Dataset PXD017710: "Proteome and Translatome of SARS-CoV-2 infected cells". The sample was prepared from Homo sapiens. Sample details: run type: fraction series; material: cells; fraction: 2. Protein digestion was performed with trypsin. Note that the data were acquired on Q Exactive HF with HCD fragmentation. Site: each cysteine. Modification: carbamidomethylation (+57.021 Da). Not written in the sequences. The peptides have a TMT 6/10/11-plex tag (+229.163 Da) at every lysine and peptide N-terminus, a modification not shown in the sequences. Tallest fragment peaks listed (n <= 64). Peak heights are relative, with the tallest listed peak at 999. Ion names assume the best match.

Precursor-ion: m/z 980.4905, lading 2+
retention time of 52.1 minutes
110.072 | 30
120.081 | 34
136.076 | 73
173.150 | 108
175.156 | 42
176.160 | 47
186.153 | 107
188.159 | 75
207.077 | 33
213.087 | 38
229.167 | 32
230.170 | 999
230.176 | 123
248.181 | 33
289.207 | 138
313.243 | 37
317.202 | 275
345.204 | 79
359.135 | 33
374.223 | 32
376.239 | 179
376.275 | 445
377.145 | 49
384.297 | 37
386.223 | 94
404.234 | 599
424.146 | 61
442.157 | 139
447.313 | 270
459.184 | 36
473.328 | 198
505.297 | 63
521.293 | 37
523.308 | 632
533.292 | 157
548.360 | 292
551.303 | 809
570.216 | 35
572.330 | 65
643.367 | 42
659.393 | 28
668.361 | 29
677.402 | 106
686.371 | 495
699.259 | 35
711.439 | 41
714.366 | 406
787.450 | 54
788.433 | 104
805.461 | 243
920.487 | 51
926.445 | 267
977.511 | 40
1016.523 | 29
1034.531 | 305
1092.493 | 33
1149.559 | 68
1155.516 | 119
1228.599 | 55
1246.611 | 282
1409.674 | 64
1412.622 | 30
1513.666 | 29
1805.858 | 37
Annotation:
whole tag: 230.170
b3+: 551.303
a3+: 523.308
b2+: 404.234
a4+: 686.371
y1+: 376.275
b4+: 714.366
y8+: 1034.531
y3+: 548.360
y10+: 1246.611
b1+: 317.202
y2+: 447.313
b6+: 926.445
y5+: 805.461
a2+: 376.239
b3-H2O+: 533.292
int PDGGD: 442.157
a1+: 289.207
b9+: 1155.516
y4+: 677.402
y5-NH3+: 788.433
b2-H2O+: 386.223
immonium Y: 136.076
y9+: 1149.559
y11+: 1409.674
y10-H2O+: 1228.599
y5-H2O+: 787.450
y6+: 920.487
y7+: 977.511
int PD: 213.087
int PDGGDQ: 570.216
immonium F: 120.081
b11+: 1412.622
b12+: 1513.666
y8-H2O+: 1016.523
y4-H2O+: 659.393
Top hit: SSFYPDGGDQETAK
Conf.: 0.99
Mods: only the fixed ones
Molecular formula: C80[13C]8H132N18[15N]2O30
Calculated mass: 1958.9627 Da
Matched intensity: 84%
Backbone bonds with an ion: 13 of 13
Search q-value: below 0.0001
Species: Homo sapiens